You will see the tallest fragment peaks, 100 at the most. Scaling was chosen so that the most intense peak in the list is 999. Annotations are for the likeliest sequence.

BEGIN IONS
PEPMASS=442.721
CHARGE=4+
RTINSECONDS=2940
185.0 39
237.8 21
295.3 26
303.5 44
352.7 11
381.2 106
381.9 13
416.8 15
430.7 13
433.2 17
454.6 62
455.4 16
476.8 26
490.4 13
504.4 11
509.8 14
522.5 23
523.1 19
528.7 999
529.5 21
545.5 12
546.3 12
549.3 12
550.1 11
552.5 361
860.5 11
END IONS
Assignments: 185.0 b2, 237.8 y5²⁺, 295.3 y6²⁺, 303.5 y9³⁺, 381.2 y8²⁺, 454.6 y9²⁺, 476.8 y13³⁺, 528.7 y15³⁺ or y10²⁺, 552.5 y16³⁺
Top hit: IAGVKEDFFGDN[+0.9840]GGGKR
ID confidence: fairly confident, 95%
Modified residues: deamidation on N12; Calculated monoisotopic mass: 1766.8588 Da; Matched intensity: 87%; Backbone bonds with an ion: 7 of 16; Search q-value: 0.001; Organism: Bacteroides thetaiotaomicron; Measured neutral mass: 1766.855 Da; Stretches of unproven order: G3-V4, K5-F8, G10-D11, G13-R17

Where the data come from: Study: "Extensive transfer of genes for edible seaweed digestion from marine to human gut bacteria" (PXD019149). Sample from Bacteroides thetaiotaomicron. Experimental condition: strain: 3731. The proteins had been digested by trypsin. The mass spectrometer used was LTQ Orbitrap Classic, with CID as the fragmentation method. Fragment tolerance: 0.5 m/z.